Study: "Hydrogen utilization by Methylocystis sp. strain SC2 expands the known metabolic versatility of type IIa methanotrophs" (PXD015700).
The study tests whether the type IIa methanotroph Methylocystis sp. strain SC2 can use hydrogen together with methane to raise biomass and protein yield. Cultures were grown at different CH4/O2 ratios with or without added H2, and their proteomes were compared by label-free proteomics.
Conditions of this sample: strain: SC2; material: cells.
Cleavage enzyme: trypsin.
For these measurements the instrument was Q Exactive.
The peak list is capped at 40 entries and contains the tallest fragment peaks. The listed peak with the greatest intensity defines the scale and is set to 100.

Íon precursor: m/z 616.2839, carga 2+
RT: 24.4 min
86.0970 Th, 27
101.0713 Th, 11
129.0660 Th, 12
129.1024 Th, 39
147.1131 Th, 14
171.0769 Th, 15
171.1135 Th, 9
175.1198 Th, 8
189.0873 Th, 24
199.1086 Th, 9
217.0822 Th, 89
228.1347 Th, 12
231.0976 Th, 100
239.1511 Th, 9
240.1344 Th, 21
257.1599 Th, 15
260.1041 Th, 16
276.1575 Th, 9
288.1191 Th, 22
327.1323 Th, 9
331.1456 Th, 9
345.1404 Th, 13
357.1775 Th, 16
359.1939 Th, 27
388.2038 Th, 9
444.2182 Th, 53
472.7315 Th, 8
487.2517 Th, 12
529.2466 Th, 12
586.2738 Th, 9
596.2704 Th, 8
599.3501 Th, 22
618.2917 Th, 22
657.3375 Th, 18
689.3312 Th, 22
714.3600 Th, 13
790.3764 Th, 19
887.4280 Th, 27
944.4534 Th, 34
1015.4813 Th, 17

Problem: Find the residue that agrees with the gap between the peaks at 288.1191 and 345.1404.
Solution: Delta = 57.0213; match: glycine (G) (residue mass 57.0215).

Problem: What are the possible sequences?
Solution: TDAGPTAMQKPD (99%)

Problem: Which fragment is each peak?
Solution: 101.0713 [immonium Q], 129.0660 [int AG], 171.1135 [int PT-CO], 189.0873 [a2], 199.1086 [int PT], 217.0822 [b2], 231.0976 [y2], 257.1599 [int QK], 260.1041 [int MQ], 288.1191 [b3], 327.1323 [b4-H2O], 331.1456 [int AMQ], 345.1404 [b4], 359.1939 [y3], 388.2038 [int MQK], 444.2182 [y8^2], 472.7315 [y9^2], 487.2517 [y4], 529.2466 [int PTAMQ], 596.2704 [b7-H2O], 618.2917 [y5], 657.3375 [int PTAMQK], 689.3312 [y6], 790.3764 [y7], 887.4280 [y8], 944.4534 [y9], 1015.4813 [y10]

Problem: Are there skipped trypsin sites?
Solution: None were missed.

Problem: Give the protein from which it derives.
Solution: DUF2232 domain-containing protein (F7D13_00120, A0ABX6EM62, Methylocystis rosea), residues 341 to 352 (shared; other genes: 1).

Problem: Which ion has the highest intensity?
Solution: The m/z 231.0976 peak is y2, meaning the last 2 residues (PD), charge 1+.